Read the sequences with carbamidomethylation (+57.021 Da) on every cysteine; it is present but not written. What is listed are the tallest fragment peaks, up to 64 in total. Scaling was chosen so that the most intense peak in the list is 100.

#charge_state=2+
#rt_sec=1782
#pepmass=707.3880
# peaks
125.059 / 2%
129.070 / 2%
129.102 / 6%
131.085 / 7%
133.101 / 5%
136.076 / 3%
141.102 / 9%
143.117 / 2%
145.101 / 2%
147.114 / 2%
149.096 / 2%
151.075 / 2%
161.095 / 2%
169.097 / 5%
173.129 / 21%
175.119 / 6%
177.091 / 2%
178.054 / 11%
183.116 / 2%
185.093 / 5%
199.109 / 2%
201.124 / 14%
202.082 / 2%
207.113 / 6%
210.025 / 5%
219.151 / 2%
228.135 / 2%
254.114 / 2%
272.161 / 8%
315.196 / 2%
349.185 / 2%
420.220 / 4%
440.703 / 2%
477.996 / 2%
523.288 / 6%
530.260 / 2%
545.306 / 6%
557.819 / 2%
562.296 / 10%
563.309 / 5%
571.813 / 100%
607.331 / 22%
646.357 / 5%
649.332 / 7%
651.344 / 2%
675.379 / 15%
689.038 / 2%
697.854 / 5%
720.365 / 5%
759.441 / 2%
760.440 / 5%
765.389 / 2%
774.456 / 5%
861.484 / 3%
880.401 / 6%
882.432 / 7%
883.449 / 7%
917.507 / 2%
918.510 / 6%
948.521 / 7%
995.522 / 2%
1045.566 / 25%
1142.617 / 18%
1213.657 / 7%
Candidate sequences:
  TVAPPSSVIGGVSSR [confident, 99%]
Modifications: none | Formula: C60H104N18O21 | Monoisotopic mass: 1412.7623 Da | Bonds covered: 10 of 14 | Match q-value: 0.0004 | From protein: Uncharacterized protein (DDB_G0272502, Q8T268) | Residues: 19-33 | Observed mass: 1412.761 Da | Stretches of unproven order: T1-V2, G10-V12
Peaks accounted for:
141.102: int. AP-CO
169.097: int. AP
173.129: a2
175.119: y1
183.116: b2-H2O
185.093: int. PS
201.124: b2
228.135: int. IGG
272.161: b3
349.185: y3
523.288: y11++
562.296: y6
571.813: y12++
607.331: y13++
675.379: y7
774.456: y8
861.484: y9
948.521: y10
1045.566: y11
1142.617: y12
1213.657: y13

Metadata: This one is from Dictyostelium discoideum. Proteolysis: trypsin. Peptides were fragmented with HCD and the spectra were recorded on Q Exactive Plus.